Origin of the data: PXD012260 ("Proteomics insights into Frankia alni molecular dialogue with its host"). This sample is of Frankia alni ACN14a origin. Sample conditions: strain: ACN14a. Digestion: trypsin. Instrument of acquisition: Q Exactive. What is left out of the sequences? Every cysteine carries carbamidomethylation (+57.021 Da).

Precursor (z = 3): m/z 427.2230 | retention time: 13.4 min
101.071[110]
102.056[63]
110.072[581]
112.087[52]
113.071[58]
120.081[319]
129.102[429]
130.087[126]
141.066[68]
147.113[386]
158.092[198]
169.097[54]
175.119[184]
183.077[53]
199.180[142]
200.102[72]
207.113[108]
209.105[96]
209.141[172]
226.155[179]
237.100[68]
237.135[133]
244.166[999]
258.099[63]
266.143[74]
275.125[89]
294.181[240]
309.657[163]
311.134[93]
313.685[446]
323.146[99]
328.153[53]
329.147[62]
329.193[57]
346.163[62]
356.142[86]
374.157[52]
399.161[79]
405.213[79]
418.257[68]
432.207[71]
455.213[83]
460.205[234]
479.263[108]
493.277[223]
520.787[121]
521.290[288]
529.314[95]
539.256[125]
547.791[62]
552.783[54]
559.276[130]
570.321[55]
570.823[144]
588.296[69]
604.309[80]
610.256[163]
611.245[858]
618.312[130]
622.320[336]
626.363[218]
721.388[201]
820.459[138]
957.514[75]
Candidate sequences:
1) NAHHVVEAQFK (0.99)
Chemical formula: C57H86N18O16; Theoretical neutral mass: 1278.6469 Da; Precursor mass error: +0.2 ppm; Backbone bonds with an ion: 8 of 10; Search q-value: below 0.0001; Protein match: Imidazoleglycerol-phosphate dehydratase (hisB, Q0RM77); Location: 170-180; Protein's organism: Frankia alni; Neutral mass: 1278.647 Da; Residues whose order the peaks leave open: N1-A2, A8-Q9
Marked peaks: H immonium at 110.072; y1-H2O at 129.102; y1 at 147.113; y5 at 622.320; F immonium at 120.081; y2 at 294.181; b4 at 460.205; y4 at 493.277; y6 at 721.388; a2 at 158.092; y7 at 820.459; b5 at 559.276; y1-NH3 at 130.087; Q immonium at 101.071; y8++ at 479.263; b3 at 323.146; int(EAQ-H2O) at 311.134; y5-H2O at 604.309; y3-NH3 at 405.213; y8 at 957.514; a4 at 432.207; E immonium at 102.056; int(EAQ) at 329.147; y9++ at 547.791; int(AHH) at 346.163